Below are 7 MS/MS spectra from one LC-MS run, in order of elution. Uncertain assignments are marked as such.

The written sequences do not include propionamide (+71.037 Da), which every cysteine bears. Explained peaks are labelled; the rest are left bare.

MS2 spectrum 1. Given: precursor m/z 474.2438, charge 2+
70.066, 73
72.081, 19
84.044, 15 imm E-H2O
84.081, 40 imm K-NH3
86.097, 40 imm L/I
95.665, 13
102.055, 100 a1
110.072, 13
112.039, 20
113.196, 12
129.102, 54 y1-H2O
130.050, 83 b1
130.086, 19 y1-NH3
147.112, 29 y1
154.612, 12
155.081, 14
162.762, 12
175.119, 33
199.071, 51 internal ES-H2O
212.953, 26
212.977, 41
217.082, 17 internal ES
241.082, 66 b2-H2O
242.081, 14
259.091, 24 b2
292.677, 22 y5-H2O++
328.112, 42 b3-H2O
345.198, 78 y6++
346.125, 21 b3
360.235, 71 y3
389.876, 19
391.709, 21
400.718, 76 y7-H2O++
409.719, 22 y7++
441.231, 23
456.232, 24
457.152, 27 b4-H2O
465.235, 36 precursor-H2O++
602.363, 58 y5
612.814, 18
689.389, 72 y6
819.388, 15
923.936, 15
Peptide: [+42.0106]-SESELGRK, leaning, 80%

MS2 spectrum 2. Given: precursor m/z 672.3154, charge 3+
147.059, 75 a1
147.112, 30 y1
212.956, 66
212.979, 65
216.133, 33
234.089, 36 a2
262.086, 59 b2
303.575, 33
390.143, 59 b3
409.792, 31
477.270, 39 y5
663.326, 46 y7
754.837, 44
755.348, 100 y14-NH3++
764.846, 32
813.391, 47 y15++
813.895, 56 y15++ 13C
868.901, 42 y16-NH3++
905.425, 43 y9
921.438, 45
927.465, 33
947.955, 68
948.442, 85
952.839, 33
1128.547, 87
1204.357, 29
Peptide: CSQVQQDHLNQADASATK, fairly confident, 90%

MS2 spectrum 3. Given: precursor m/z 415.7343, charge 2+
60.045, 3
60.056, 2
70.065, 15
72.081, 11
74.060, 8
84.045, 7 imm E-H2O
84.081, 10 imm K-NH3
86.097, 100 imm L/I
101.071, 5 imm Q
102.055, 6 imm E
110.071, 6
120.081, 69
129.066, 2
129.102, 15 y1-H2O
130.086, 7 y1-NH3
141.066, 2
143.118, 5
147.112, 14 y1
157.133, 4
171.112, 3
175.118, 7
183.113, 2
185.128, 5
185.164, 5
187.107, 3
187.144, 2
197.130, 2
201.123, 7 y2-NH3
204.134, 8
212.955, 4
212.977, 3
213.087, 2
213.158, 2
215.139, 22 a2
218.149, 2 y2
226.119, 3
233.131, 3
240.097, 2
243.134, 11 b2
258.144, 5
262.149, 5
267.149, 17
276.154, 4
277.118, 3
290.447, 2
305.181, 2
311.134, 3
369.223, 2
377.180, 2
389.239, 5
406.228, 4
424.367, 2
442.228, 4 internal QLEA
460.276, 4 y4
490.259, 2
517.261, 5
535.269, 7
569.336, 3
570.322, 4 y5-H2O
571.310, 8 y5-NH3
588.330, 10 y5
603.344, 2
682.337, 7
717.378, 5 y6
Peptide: LEQLEAK, leaning, 80%
Probable co-eluting peptide: FFETSAK (2+), giving y3 305.181, y4 406.228, y5 535.269, y6 682.337

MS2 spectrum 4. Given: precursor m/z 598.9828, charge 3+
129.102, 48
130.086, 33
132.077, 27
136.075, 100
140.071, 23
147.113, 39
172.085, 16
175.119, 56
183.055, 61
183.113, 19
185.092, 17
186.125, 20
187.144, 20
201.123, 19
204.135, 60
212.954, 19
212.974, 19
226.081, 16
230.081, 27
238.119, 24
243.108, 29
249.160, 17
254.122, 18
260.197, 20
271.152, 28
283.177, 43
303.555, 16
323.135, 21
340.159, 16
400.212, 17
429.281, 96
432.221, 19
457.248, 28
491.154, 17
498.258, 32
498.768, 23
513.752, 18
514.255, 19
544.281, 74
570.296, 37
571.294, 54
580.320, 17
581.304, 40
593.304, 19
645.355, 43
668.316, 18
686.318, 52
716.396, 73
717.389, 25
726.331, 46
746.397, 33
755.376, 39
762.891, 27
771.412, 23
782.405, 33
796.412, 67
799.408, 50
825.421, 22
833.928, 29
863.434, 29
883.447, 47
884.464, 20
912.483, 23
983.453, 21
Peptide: unassigned

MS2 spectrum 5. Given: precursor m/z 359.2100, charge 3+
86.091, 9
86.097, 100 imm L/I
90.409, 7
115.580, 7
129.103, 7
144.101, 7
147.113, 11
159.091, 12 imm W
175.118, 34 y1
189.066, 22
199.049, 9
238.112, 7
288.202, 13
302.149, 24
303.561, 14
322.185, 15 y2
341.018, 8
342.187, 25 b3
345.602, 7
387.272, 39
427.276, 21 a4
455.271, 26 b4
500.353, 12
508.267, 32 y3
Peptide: RGQILWFR, fairly confident, 90%

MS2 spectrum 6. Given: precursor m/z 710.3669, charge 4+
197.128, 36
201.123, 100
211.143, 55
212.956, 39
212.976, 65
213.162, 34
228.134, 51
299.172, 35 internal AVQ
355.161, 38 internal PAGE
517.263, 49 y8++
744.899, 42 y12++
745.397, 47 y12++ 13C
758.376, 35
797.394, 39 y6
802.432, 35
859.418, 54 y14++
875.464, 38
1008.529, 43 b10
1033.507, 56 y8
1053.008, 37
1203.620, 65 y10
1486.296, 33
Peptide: LAVQLPAGEELNDWVAVHVVDFFNR, fairly confident, 90%

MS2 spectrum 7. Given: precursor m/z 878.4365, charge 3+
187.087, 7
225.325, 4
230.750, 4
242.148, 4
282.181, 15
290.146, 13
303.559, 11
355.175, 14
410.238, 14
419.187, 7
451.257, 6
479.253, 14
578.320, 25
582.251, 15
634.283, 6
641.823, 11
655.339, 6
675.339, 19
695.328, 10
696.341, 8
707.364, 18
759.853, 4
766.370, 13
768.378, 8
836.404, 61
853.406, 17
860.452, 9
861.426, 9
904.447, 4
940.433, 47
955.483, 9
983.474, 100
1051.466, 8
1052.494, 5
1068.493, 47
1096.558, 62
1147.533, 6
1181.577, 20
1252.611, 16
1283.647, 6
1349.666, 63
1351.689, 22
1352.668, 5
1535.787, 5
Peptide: unknown

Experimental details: The sample originates from Bos taurus. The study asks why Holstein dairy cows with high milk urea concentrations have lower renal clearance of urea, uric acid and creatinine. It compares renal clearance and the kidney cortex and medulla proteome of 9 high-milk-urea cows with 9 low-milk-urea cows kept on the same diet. Peptides were generated by digestion with trypsin. MS instrument: Q Exactive HF.